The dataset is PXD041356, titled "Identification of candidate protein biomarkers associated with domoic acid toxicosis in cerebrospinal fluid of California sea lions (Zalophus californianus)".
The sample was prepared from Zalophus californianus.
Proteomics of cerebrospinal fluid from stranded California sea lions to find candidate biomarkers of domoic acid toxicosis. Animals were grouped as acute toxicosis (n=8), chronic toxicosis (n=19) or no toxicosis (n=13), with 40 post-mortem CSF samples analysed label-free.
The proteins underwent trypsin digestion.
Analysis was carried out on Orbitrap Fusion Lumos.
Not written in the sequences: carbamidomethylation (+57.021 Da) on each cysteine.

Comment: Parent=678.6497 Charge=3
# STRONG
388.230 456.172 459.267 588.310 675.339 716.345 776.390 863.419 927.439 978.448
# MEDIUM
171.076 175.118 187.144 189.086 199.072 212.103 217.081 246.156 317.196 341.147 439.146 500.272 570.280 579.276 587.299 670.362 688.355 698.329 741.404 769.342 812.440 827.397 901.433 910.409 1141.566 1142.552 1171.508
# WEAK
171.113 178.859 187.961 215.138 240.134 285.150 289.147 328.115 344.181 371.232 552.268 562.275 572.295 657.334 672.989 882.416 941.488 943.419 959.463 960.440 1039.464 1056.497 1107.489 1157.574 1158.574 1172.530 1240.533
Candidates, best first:
1) KIEESEPNEDSTSEAAAAR (0.99)
Modifications: none | Theoretical neutral mass: 2032.9185 Da | Mass error: +4.3 ppm | Intensity explained: 74% | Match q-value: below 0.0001 | Protein: Oxidation resistance protein 1 (OXR1, A0A6J2BN16) | Organism: Zalophus californianus | Measured neutral mass: 2032.927 Da
Interpreted peaks: 171.076 -> ST-H2O internal | 175.118 -> y1 | 189.086 -> ST internal | 199.072 -> ES-H2O internal | 212.103 -> PN internal | 217.081 -> ES internal | 246.156 -> y2 | 285.150 -> b5-H2O^2 | 317.196 -> y3 | 341.147 -> EPN internal | 371.232 -> b3 | 388.230 -> y4 | 456.172 -> PNED internal | 459.267 -> y5 | 500.272 -> b4 | 570.280 -> b5-NH3 | 587.299 -> b5 | 588.310 -> y6 | 657.334 -> y7-H2O | 675.339 -> y7 | 688.355 -> a6 | 698.329 -> b6-H2O | 716.345 -> b6 | 776.390 -> y8 | 863.419 -> y9 | 910.409 -> b8-NH3 | 927.439 -> b8 | 960.440 -> y10-H2O | 978.448 -> y10 | 1039.464 -> b9-NH3 | 1107.489 -> y11 | 1171.508 -> b10 | 1240.533 -> b11-H2O